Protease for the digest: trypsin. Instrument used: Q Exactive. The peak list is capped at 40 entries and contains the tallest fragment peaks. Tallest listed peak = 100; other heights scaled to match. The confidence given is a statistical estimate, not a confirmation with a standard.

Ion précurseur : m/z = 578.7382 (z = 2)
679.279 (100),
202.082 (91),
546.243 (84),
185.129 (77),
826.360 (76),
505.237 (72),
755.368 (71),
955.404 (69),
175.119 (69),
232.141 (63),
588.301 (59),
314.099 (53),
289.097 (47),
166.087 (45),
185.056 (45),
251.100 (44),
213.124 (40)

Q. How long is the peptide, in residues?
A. Residues: 11.

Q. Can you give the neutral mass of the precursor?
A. The neutral mass is 1155.462 Da, from (m/z − 1.00728) × 2.

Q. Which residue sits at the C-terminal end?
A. Arginine (R).

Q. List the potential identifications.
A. SNEFCAGTDGR (prob. 99%)

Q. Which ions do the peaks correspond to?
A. 175.119: y1, 232.141: y2, 505.237: y5, 679.279: y7, 202.082: b2, 185.056: b2-NH3, 314.099: b3-NH3

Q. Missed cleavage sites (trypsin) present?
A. None present.

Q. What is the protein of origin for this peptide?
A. Probable serine protease inhibitor (THAPSDRAFT_23814, B8C789, Thalassiosira pseudonana), residues 127 to 137; it is shared, with other genes numbering 1.

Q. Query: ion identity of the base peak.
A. m/z 679.279 is y7: the last 7 residues (CAGTDGR), charge 1+.

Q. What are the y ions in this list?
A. y1, y2, y5 and y7.